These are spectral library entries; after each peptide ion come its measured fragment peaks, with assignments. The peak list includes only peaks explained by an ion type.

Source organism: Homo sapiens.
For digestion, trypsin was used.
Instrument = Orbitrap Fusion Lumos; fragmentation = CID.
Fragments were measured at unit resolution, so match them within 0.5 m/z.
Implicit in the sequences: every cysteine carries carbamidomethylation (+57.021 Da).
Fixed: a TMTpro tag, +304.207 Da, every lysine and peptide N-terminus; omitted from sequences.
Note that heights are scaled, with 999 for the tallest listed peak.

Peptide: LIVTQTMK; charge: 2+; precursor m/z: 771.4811
390.3 149 a1
418.4 807 b1
451.4 492 y1
531.4 801 b2
582.5 416 y2
630.6 739 b3
683.5 424 y3
731.5 326 b4
762.5 485 parent-H2O++
811.5 256 y4
859.7 337 b5
912.6 999 y5
913.5 205 y5 isotope
960.7 321 b6
1011.7 923 y6
1012.6 299 y6 isotope
1073.7 231 b7-H2O
1091.8 148 b7
1124.8 971 y7
1125.7 231 y7 isotope
Reliability: secure